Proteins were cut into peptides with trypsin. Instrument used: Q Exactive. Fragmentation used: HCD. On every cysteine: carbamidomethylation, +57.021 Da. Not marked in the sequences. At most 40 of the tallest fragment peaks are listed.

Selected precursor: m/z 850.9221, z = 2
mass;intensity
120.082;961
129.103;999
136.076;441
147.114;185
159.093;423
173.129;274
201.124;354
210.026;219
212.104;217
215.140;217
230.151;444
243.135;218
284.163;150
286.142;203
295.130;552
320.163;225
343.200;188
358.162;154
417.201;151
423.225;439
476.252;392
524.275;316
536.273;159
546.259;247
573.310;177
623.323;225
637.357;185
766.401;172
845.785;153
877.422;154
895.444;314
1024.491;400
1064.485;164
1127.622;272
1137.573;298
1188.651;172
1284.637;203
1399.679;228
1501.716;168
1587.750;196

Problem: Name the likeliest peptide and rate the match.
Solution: ISTDFLEEEITKFE
Assignment confidence: 99%

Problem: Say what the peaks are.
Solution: 295.130 -> y2+ | 423.225 -> y3+ | 524.275 -> y4+ | 637.357 -> y5+ | 766.401 -> y6+ | 895.444 -> y7+ | 1024.491 -> y8+ | 1137.573 -> y9+ | 1284.637 -> y10+ | 1399.679 -> y11+ | 1587.750 -> y13+ | 201.124 -> b2+ | 417.201 -> b4+ | 1064.485 -> b9+ | 284.163 -> b3-H2O+ | 546.259 -> b5-H2O+ | 173.129 -> a2+ | 215.140 -> int. IT | 230.151 -> int. TK | 243.135 -> int. LE | 120.082 -> immonium F

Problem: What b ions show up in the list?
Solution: b2, b4 and b9.

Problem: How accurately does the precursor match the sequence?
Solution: The computed m/z is 850.9169; the error is therefore +6.1 ppm.